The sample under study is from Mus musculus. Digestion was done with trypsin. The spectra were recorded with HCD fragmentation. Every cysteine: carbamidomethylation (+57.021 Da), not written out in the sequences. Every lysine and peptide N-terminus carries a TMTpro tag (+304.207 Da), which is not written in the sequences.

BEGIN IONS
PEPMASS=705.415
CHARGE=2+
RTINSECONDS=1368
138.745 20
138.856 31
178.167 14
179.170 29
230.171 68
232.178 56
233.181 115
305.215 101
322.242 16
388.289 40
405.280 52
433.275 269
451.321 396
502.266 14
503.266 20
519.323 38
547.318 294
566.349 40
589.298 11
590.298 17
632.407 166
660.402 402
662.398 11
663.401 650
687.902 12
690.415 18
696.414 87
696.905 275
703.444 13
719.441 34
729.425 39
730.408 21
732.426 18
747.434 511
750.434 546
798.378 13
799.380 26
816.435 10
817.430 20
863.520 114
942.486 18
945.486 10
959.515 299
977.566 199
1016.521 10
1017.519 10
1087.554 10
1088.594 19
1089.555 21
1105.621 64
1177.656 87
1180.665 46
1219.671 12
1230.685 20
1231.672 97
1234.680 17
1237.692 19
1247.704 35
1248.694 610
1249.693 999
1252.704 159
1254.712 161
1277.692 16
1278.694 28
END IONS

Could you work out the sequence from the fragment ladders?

At charge 2+, a precursor m/z of 705.415 gives a neutral mass of 1408.815 Da.

The y series is read from the C-terminus and starts from water plus a proton (19.018):
y1 451.321: +432.303 = K(+304.21)
y2 566.349: +115.028 = D
y3 663.401: +97.052 = P
y4 750.434: +87.033 = S
y5 863.520: +113.086 = L/I
y6 977.566: +114.046 = N
Intact peptide (MH+) less the final y ion: 432.26 = Q with the terminal +304.21

b series, N-terminal residue first, counted from a proton (1.007):
b1 433.275: +432.268 = Q with the terminal +304.21
b2 547.318: +114.043 = N
b3 660.402: +113.084 = L/I
b4 747.434: +87.032 = S
b6 959.515: +212.081 = a gap that may be D + P (this step gives no order)
Going from the last b ion to the whole peptide (MH+ minus water): 432.30 = K(+304.21)

Assigned peptide QNISPDK, theoretical mass 1408.817 Da. The masses do not tell L from I, so that choice is not read from the ladders.

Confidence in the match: almost certain, 99%
Labelled peaks: tag ion 305.22, a1 405.28, b1 433.28, y1 451.32, a2 519.32, b2 547.32, y2 566.35, a3 632.41, b3 660.40, y3 663.40, prec-H2O 2+ 696.41, prec-NH3 2+ 696.91, a4 719.44, b4-H2O 729.43, b4-NH3 730.41, y4-H2O 732.43, b4 747.43, y4 750.43, y5 863.52, b6-NH3 942.49, b6 959.52, y6 977.57